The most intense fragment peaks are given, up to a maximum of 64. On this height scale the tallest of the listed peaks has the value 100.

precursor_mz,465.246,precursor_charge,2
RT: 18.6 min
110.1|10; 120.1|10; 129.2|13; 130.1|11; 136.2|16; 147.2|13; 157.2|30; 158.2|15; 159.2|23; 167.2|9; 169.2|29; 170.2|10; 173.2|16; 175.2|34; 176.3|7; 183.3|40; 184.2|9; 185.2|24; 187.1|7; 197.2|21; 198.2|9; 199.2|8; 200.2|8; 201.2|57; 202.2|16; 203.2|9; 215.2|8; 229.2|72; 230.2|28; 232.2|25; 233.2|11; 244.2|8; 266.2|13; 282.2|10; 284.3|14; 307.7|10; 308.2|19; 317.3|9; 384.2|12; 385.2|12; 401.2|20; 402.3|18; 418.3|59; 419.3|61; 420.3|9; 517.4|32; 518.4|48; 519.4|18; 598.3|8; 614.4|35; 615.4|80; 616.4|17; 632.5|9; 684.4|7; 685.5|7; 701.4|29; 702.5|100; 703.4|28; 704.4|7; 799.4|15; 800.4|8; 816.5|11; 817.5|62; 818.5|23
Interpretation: IDSPVWGR (confident, 99%)
Molecular formula: C42H64N12O12 | Monoisotopic mass: 928.4767 Da | Protein match: Hexamerin 70b (Hex70b, Q6J4Q1) | Observed mass: 928.477 Da | Peptide ends: one end was not made by the enzyme | Stretches of unproven order: none
Ions assigned: 175.2 is y1 | 232.2 is y2 | 418.3 is y3 | 517.4 is y4 | 614.4 is y5 | 307.7 is y5++ | 701.4 is y6 | 816.5 is y7 | 229.2 is b2 | 157.2 is y1-H2O | 215.2 is y2-NH3 | 401.2 is y3-NH3 | 684.4 is y6-NH3 | 799.4 is y7-NH3 | 201.2 is a2 | 159.2 is imm(W) | 800.4 is y7-NH3 isotope

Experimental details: This one is from Apis mellifera. Conditions of this sample: material: hemocytes; extract: cell-surface tryptic shaving peptides. Digest: trypsin. Fragmentation: HCD; instrument: Orbitrap Exploris 240. Low-resolution MS/MS; allow 0.5 m/z on fragment masses.